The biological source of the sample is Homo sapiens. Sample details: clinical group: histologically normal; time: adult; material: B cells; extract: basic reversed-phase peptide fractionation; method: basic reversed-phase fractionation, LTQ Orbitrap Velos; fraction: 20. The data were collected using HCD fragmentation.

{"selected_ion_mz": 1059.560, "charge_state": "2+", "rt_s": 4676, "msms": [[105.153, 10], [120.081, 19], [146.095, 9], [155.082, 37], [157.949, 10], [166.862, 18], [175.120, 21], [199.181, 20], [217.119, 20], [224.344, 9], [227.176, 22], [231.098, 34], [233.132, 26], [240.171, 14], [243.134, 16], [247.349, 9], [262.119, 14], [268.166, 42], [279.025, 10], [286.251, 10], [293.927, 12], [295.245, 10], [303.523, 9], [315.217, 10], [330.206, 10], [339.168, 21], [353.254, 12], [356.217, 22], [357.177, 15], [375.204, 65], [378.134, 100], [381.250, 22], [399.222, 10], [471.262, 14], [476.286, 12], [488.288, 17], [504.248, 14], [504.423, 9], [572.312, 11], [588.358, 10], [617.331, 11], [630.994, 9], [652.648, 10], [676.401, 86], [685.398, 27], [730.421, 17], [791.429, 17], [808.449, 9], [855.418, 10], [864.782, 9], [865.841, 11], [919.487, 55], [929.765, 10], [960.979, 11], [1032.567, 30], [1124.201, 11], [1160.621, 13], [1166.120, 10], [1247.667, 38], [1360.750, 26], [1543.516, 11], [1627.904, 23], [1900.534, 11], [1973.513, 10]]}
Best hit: TEM[+15.9949]LPGILSQLGADSLTSLR - 99%
Modifications: oxidation on M3
Calculated mass: 2117.1038 Da
Explained intensity: 43%
Backbone bonds with an ion: 12 of 19
Protein match: Transcription factor BTF3 homolog 4 (BTF3L4, Q96K17)
Residues: 95-114
Species: Homo sapiens
Measured neutral mass: 2117.105 Da
Stretches of unproven order: T1-E2, P5-I7, G12-A13, S15-L16, T17-L19
Annotated peaks:
y(1)	175.120
y(4)	476.286
y(6)	676.401
y(7)	791.429
y(9)	919.487
y(10)	1032.567
y(11)	1160.621
y(12)	1247.667
y(13)	1360.750
y(16)	1627.904
b(2)	231.098
b(3)	378.134
int. LPG	268.166
int. LGAD	357.177
int. LPGI	381.250